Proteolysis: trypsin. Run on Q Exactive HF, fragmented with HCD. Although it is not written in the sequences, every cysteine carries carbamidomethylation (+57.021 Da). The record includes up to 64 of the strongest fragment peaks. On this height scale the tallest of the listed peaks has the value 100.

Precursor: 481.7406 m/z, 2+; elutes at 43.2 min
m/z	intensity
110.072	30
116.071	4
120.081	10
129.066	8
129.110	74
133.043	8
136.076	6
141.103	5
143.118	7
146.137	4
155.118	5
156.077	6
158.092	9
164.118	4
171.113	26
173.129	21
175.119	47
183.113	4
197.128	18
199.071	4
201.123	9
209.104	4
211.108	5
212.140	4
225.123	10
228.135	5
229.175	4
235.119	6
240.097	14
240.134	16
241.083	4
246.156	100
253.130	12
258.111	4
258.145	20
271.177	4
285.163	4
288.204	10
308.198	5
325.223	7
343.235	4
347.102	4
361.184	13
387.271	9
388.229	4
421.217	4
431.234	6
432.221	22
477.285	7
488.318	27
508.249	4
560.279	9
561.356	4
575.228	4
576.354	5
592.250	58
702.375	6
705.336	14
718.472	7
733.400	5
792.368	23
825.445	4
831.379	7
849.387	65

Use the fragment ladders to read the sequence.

From precursor m/z 481.7406 and charge 2+, the neutral mass comes to 961.467 Da.

y series, C-terminal residue first, counted from water plus a proton (19.018):
y1 175.119: +156.101 = R
y2 246.156: +71.037 = A
y3 361.184: +115.028 = D
y4 432.221: +71.037 = A
y5 592.250: +160.029 = C(+57.02)
y6 705.336: +113.086 = L/I
y7 792.368: +87.032 = S
y8 849.387: +57.019 = G
How far from the last y ion to MH+? 113.09 = L/I

b series | from N-terminus | start H+ (1.007):
b2 171.113: +170.106 = a gap, perhaps A + V, or G + L/I
b3 258.145: +87.032 = S

Assigned peptide IGSLCADAR, theoretical mass 961.465 Da. The masses do not tell L from I, so that choice is not read from the ladders.

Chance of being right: 99%
Annotation:
C(cam) immonium: 133.043
a2: 143.118
y1-NH3: 158.092
b2: 171.113
int SL-CO: 173.129
y1: 175.119
int SL-H2O: 183.113
int SL: 201.123
b3-H2O: 240.134
y2: 246.156
int ADA: 258.111
b3: 258.145
int CAD: 347.102
y3: 361.184
y4: 432.221
y5-NH3: 575.228
y5: 592.250
y6: 705.336
y7: 792.368
y8-H2O: 831.379
y8: 849.387